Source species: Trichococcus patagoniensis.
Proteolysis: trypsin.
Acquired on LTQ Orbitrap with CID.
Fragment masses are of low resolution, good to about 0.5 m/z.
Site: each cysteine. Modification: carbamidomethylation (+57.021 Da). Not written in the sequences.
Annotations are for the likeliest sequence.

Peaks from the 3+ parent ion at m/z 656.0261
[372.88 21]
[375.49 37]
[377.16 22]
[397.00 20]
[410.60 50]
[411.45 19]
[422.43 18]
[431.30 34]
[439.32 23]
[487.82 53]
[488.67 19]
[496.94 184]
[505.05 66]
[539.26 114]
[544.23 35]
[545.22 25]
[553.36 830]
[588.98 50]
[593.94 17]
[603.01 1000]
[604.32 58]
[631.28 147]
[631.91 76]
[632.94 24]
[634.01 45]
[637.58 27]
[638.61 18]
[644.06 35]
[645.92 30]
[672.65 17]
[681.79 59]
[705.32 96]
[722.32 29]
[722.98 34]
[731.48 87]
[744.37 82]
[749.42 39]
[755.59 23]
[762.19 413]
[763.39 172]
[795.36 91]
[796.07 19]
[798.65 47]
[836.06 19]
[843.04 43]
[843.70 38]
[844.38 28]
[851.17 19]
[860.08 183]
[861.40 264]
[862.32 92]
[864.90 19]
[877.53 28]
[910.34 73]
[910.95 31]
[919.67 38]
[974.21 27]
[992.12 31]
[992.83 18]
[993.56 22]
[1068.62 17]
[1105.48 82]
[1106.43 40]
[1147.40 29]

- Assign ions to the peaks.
  377.16 is y_3+ +ETK; 505.05 is y_4+ +Q; 604.32 is y_5+ +V; 705.32 is y_6+ +T; 762.19 is y_7+ +G; 861.40 is y_8+ +V; 919.67 is y_18++; 749.42 is b_7+; 877.53 is b_9+ +AG; 439.32 is b_9++; 496.94 is b_10++ +D; 1105.48 is b_11+ +I; 553.36 is b_11++; 603.01 is b_12++ +V; 631.28 is b_13++ +G; 681.79 is b_14++ +T; 731.48 is b_15++ +V; 795.36 is b_16++ +Q; 860.08 is b_17++ +E; 744.37 is y_7-H2O+; 844.38 is y_8-NH3+; 862.32 is y_8+ isotope; 1106.43 is b_11+ isotope

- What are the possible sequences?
    KVGDHVIAGDIVGTVQETK: 0.99

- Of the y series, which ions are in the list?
  y3, y4, y5, y6, y7, y8 and y18.

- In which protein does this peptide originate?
  V-type ATP synthase alpha chain (atpA, A0A2T5IRF4), residues 125 to 143.

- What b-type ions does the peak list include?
  b7, b9, b10, b11, b12, b13, b14, b15, b16 and b17.